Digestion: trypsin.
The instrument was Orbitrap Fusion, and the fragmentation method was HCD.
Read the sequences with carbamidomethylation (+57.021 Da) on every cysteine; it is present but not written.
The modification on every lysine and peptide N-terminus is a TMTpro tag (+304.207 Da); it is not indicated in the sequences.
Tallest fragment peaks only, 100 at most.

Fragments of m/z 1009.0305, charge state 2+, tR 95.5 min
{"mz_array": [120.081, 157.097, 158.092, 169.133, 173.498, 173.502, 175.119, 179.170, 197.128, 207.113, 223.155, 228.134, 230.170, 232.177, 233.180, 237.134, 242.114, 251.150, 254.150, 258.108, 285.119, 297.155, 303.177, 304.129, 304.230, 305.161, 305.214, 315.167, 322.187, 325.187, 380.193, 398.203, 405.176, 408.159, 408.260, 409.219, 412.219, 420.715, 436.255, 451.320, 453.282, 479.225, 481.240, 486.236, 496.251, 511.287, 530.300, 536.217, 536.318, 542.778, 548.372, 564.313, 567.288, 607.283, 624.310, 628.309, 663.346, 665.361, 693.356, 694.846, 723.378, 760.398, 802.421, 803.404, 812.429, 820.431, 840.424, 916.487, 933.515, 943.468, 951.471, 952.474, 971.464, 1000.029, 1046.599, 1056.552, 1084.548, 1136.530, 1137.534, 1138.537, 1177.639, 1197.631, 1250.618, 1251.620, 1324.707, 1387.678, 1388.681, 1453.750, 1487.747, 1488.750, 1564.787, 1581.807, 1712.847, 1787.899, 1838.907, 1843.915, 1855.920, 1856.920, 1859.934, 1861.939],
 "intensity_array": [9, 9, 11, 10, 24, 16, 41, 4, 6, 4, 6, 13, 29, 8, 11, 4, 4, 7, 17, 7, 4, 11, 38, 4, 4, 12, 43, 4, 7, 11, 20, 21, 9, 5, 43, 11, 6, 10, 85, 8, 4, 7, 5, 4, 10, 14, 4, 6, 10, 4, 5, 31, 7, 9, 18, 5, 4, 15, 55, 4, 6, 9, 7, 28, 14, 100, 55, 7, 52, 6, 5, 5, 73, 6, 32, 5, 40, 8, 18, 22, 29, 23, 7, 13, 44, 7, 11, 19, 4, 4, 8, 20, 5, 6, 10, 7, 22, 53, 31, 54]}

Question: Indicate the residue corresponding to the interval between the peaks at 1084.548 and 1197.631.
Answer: They sit 113.083 apart, and that matches leucine or isoleucine (L/I) (residue mass 113.084).

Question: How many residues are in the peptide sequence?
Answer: 15 residues.

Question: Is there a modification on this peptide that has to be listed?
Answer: None.

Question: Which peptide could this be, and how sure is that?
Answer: MQEFMILPVGASSFR (99%)

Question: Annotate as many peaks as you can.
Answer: 120.081 (immonium F), 157.097 (internal VG), 158.092 (y1-NH3), 169.133 (internal PV-CO), 175.119 (y1), 197.128 (internal PV), 228.134 (internal VGA), 254.150 (internal PVG), 258.108 (internal QE), 305.161 (y2-NH3), 305.214 (intact tag), 315.167 (internal VGAS), 322.187 (y2), 325.187 (internal PVGA), 405.176 (internal QEF), 408.159 (internal EFM), 408.260 (a1), 409.219 (y3), 412.219 (internal PVGAS), 436.255 (b1), 479.225 (y4-NH3), 496.251 (y4), 536.217 (internal QEFM), 536.318 (a2), 564.313 (b2), 567.288 (y5), 607.283 (y6-NH3), 624.310 (y6), 665.361 (a3), 693.356 (b3), 723.378 (y7), 802.421 (y8-H2O), 803.404 (y8-NH3), 812.429 (a4), 820.431 (y8), 840.424 (b4), 916.487 (y9-NH3), 933.515 (y9), 943.468 (a5), 971.464 (b5), 1000.029 (precursor-H2O++), 1046.599 (y10), 1056.552 (a6), 1084.548 (b6), 1177.639 (y11), 1197.631 (b7), 1324.707 (y12), 1453.750 (y13), 1564.787 (y14-NH3), 1581.807 (y14)

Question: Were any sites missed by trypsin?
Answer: None.